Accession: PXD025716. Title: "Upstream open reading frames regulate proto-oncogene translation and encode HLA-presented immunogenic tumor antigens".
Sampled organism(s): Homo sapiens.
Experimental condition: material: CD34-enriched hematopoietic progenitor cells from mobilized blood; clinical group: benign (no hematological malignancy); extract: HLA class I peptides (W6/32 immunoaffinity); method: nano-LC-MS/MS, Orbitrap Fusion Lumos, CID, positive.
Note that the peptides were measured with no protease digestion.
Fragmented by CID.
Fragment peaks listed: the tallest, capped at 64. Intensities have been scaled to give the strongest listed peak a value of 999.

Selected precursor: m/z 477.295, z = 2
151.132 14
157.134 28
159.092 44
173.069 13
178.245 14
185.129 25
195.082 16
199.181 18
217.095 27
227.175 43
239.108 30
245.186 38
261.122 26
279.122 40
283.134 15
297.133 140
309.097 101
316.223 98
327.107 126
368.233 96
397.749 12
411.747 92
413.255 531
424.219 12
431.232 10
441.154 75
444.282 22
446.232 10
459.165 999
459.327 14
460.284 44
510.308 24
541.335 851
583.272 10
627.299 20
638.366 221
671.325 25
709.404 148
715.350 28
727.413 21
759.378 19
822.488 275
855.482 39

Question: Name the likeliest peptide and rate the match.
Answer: LLWPGAALL [0.99]

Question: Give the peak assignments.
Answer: 157.134 internal AL-28, 159.092 imm W, 185.129 internal AL, 199.181 a(2), 227.175 b(2), 245.186 y(2), 316.223 y(3), 413.255 b(3), 444.282 y(5), 510.308 b(4), 541.335 y(6), 638.366 b(6), 709.404 b(7), 727.413 y(7), 822.488 b(8)